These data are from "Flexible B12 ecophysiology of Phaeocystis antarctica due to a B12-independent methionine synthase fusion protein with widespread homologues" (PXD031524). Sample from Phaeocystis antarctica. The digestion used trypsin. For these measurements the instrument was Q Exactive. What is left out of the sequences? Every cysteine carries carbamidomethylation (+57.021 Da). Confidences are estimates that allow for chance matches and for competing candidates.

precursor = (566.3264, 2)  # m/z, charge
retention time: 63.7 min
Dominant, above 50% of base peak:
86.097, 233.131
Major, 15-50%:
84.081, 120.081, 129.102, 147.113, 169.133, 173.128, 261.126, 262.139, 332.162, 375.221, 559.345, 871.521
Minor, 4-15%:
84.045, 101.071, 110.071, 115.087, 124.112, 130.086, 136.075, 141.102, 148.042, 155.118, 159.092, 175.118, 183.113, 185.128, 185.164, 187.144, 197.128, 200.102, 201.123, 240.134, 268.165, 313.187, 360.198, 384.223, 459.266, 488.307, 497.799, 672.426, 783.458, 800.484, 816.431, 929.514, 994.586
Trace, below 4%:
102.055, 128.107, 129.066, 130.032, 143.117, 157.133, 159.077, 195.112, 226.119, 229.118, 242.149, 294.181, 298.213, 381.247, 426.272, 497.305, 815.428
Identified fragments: y1 147.113, y2 262.139, y3 375.221, y4 488.307, y5 559.345, y6 672.426, y7 800.484, y8 871.521, b2 261.126, b3 332.162, y1-H2O 129.102, y1-NH3 130.086, y7-NH3 783.458, b2-CH4SO 197.128, b3-CH4SO 268.165, a2 233.131, internal-LA-CO 157.133, internal-LA 185.128, internal-AQ 200.102, internal-LD-CO 201.123, internal-LD 229.118, internal-QI 242.149, internal-IAL 298.213, internal-LAQ 313.187, internal-AQIA 384.223, internal-LAQI 426.272, Imm-Q-NH3 84.045, Imm-K-NH3 84.081, Imm-L/I 86.097, Imm-Q 101.071
Match: M(+15.99)LAQIALLDK
Conf.: 99%
Lower-ranked matches: none close
Mods: oxidation on M1
Elemental formula: C50H90N12O15S
Calculated monoisotopic mass: 1130.6369 Da
Mass error: +1.2 ppm
Explained intensity: 68%
Backbone bonds with an ion: 8 of 9
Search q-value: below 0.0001
Species: Phaeocystis antarctica
Neutral mass: 1130.638 Da